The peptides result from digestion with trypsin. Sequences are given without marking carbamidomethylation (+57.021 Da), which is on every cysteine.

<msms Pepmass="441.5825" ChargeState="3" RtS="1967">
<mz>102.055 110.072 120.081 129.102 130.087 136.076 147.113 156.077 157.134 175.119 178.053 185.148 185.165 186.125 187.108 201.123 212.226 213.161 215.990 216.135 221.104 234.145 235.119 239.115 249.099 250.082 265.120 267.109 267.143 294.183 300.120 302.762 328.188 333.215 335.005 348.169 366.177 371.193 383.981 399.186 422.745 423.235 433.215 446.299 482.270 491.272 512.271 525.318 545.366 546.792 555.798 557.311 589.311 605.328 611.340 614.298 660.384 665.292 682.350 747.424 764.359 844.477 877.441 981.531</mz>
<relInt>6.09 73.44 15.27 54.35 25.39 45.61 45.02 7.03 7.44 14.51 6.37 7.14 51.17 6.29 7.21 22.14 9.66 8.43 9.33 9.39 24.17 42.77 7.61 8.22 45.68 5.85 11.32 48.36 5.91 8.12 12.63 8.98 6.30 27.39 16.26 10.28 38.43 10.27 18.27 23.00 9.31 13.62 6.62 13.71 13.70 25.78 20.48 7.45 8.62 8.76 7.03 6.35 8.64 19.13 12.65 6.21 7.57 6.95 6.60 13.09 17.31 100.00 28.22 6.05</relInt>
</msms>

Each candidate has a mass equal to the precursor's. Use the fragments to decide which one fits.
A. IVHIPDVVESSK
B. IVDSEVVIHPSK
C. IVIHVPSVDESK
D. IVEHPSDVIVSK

The answer is D. Series b and y, matched ions: 5 for A, 6 for B, 5 for C and 15 for D.

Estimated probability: 99%
Peak annotations:
| m/z | ion |
|---|---|
| 102.06 | imm. E |
| 110.07 | imm. H |
| 129.10 | y1-18 |
| 130.09 | y1-17 |
| 147.11 | y1 |
| 185.17 | a2 |
| 187.11 | int VS |
| 213.16 | b2 |
| 216.14 | y2-18 |
| 234.15 | y2 |
| 235.12 | int HP |
| 239.12 | int EH-28 |
| 249.10 | int EH-18 |
| 267.11 | int EH |
| 300.12 | int PSD |
| 328.19 | int DVI |
| 333.22 | y3 |
| 348.17 | int VEH-18 |
| 366.18 | int VEH |
| 399.19 | int PSDV |
| 422.75 | y8^2 |
| 446.30 | y4 |
| 482.27 | y9-18^2 |
| 491.27 | y9^2 |
| 512.27 | int PSDVI |
| 545.37 | y5 |
| 546.79 | y10-18^2 |
| 555.80 | y10^2 |
| 605.33 | y11^2 |
| 611.34 | int PSDVIV |
| 660.38 | y6 |
| 747.42 | y7 |
| 844.48 | y8 |
| 877.44 | b8 |
| 981.53 | y9 |